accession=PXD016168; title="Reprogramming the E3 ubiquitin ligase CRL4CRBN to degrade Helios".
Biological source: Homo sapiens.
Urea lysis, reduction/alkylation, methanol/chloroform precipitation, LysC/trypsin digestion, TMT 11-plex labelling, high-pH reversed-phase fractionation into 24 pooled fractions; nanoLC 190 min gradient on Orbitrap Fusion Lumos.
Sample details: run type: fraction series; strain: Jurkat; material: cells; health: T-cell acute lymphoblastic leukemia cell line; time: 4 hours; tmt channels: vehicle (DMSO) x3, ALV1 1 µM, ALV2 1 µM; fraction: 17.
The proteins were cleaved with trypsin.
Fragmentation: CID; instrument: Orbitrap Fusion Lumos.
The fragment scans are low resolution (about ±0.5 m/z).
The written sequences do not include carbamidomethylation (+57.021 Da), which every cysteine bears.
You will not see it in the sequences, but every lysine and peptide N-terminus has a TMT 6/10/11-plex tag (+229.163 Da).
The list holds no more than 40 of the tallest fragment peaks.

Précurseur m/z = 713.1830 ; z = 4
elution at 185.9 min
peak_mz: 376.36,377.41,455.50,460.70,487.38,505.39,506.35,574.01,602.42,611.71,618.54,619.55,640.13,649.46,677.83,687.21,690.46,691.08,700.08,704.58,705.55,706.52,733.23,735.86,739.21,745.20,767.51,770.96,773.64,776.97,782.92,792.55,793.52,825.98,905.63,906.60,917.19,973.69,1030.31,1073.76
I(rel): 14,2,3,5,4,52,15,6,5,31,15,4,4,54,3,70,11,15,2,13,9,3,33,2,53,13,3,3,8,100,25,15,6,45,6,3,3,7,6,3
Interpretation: NISHLDLKPQNILLSSLEK [firm]
PTMs: only the fixed ones; Chemical formula: C120[13C]12H224N29[15N]3O36; Error: +1.2 ppm; Bonds covered: 10 of 18; Species: Homo sapiens; Neutral mass: 2848.703 Da
Assigned peaks: 376.36 (y1); 505.39 (y2); 618.54 (y3); 705.55 (y4); 792.55 (y5); 905.63 (y6); 455.50 (b6++); 690.46 (b8++); 739.21 (b9++); 611.71 (b12+++); 649.46 (b13+++); 745.20 (b16+++); 782.92 (b17+++); 825.98 (b18+++); 487.38 (y2-H2O); 687.21 (b14+++ or y10++); 377.41 (y1 13C); 506.35 (y2 13C); 619.55 (y3 13C); 706.52 (y4 13C); 793.52 (y5 13C); 906.60 (y6 13C)